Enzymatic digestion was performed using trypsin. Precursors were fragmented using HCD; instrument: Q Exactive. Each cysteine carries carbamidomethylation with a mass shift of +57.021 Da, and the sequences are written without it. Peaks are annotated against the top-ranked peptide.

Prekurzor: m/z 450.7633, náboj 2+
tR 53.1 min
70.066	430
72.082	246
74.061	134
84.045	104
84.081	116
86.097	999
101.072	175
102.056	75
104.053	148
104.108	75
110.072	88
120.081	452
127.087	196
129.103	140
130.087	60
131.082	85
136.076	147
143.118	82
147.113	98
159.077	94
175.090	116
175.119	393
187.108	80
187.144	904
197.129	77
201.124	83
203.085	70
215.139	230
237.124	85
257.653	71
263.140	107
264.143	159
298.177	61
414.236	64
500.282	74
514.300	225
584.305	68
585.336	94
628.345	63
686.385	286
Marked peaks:
175.119  y1
514.300  y4
257.653  y4++
585.336  y5
686.385  y6
215.139  b2
197.129  b2-H2O
298.177  b3-H2O
74.061  a1
187.144  a2
70.066  imm P
84.045  imm E-H2O
86.097  imm L/I
102.056  imm E
Peptide candidates: {"TLTAPIER": 0.95}
Mods: none
Chemical formula: C39H69N11O13
Share of listed intensity explained: 56%
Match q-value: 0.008
Precursor neutral mass: 899.512 Da